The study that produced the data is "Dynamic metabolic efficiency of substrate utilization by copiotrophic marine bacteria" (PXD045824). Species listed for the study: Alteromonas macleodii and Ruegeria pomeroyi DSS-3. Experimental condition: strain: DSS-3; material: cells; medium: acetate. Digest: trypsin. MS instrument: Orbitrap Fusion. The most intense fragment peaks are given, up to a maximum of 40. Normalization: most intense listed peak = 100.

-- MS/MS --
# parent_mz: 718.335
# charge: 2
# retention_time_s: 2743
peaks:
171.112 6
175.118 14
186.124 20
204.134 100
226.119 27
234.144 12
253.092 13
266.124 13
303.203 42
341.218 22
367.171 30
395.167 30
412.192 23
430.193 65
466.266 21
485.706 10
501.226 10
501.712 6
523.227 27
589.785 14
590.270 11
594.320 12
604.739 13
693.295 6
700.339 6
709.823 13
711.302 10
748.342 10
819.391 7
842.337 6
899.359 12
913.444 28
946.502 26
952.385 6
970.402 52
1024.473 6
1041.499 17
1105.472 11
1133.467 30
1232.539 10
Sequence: AADHQSTMGAYVGK
Chance of being right: 99%
Chemical formula: C60H94N18O21S; Calculated mass: 1434.6562 Da; Backbone bonds with an ion: 9 of 13; Residues whose order the peaks leave open: A1-D3, S6-T7, G13-K14
Peaks accounted for: y2 = 204.134; b10 = 970.402; y3 = 303.203; a4 = 367.171; b4 = 395.167; b11 = 1133.467; y9 = 913.444; b5 = 523.227; y4 = 466.266; y2-H2O = 186.124; y10 = 1041.499; y11²⁺ = 589.785; int. DH = 253.092; int. HQ = 266.124; precursor-NH3²⁺ = 709.823; b9 = 899.359; y6 = 594.320; a11 = 1105.472; b10²⁺ = 485.706; b7 = 711.302; b12 = 1232.539; y10-NH3 = 1024.473; b8 = 842.337; b10-H2O = 952.385; b7-H2O = 693.295